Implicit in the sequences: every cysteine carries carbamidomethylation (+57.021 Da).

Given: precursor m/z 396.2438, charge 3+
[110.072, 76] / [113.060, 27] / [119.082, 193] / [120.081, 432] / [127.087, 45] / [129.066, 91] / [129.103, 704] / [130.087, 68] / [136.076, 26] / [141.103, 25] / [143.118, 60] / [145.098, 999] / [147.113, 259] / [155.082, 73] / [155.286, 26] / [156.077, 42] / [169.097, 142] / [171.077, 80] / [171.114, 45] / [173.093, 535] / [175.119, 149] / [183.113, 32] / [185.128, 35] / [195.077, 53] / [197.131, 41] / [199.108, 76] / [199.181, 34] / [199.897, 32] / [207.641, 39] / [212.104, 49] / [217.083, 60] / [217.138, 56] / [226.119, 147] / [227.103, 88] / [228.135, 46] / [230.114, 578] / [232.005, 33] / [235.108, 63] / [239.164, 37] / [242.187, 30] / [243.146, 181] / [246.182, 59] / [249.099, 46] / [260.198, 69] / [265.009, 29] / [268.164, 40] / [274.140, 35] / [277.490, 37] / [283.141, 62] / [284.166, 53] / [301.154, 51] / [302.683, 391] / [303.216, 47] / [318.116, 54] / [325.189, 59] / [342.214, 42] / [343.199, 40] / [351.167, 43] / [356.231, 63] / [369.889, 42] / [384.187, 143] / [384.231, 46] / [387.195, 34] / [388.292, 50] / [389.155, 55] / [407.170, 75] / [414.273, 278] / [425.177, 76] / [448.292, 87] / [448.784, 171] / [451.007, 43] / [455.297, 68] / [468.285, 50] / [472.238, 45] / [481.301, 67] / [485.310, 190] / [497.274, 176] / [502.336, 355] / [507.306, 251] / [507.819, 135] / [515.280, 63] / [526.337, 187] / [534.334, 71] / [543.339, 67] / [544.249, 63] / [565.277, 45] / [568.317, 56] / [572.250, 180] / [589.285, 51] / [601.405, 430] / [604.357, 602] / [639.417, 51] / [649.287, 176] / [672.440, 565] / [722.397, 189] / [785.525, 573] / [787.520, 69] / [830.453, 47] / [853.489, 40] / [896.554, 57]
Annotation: 147.11 -> y1 | 260.20 -> y2 | 388.29 -> y3 | 502.34 -> y4 | 601.41 -> y5 | 672.44 -> y6 | 785.53 -> y7 | 507.82 -> y9²⁺ | 543.34 -> y10²⁺ | 173.09 -> b2 | 274.14 -> b3 | 515.28 -> b5 | 129.10 -> y1-H2O | 130.09 -> y1-NH3 | 242.19 -> y2-H2O | 485.31 -> y4-NH3 | 896.55 -> y8-NH3 | 448.78 -> y8-NH3²⁺ | 534.33 -> y10-H2O²⁺ | 155.08 -> b2-H2O | 384.19 -> b4-H2O | 497.27 -> b5-H2O | 145.10 -> a2 | 283.14 -> internal ATQ-H2O | 301.15 -> internal ATQ | 325.19 -> internal TQL-H2O | 342.21 -> internal VNK | 343.20 -> internal TQL | 356.23 -> internal NKI | 455.30 -> internal VNKI
Top candidate: TATQLAVNKIK (99%)
Modifications: none
Chemical formula: C52H95N15O16
Share of listed intensity explained: 48%
Cleavages seen: 10 of 10
Protein's organism: Homo sapiens

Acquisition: The biological source of the sample is Homo sapiens. Digested with trypsin. Ion dissociation was performed by HCD.